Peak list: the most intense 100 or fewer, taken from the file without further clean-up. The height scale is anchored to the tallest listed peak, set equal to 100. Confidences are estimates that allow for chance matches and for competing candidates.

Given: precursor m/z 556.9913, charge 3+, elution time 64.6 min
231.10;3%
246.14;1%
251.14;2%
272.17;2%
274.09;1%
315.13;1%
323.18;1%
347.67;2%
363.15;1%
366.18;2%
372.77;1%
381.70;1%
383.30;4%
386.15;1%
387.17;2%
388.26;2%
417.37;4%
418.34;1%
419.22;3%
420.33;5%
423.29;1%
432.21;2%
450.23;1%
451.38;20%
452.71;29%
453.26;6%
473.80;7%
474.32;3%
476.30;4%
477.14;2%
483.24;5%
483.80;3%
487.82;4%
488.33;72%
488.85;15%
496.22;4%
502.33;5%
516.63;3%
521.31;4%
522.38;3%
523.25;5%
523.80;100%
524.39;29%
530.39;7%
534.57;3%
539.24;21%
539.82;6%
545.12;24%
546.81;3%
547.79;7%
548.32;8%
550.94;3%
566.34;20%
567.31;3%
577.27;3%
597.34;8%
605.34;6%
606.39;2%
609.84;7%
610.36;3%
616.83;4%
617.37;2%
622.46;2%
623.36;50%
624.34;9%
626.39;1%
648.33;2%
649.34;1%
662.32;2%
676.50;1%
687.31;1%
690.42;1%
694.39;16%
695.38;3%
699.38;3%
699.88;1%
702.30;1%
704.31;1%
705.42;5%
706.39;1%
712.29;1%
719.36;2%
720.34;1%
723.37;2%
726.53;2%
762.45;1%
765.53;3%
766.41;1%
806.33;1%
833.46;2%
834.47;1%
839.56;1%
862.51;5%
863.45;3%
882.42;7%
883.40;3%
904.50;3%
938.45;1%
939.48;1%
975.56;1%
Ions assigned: y5²⁺ (383.30) | y1 (451.38) | b6²⁺ (452.71) | b7²⁺ (488.33) | b8²⁺ (523.80) | y2-H2O (548.32) | y2 (566.34) | y2 iso1 (567.31) | y3-H2O (605.34) | y3-H2O iso1 (606.39) | y3 (623.36) | y3 iso1 (624.34) | y4 (694.39) | y4 iso1 (695.38) | b4 (705.42) | b4 iso1 (706.39) | y5 (765.53) | y5 iso1 (766.41) | b6 (904.50)
Ranked matches:
1. (tmtpro)-LVMGQAAAGDK(tmtpro), 0.99
Chemical formula: C60[13C]14H127N15[15N]4O21S | Error: -0.3 ppm | Share of listed intensity explained: 54% | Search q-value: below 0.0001 | Protein: Ig-like domain repeat protein (KY5_5117, A0A291QFC0) | Taxon: Streptomyces formicae | Measured neutral mass: 1667.952 Da | Order taken from the database: L1-G4, Q5-A6

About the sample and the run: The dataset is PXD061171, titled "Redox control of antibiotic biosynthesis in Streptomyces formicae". Source species: Streptomyces formicae. The digesting enzyme was trypsin. Data were collected with CID fragmentation on Orbitrap Eclipse. MS2 resolution: low (0.5 m/z tolerance).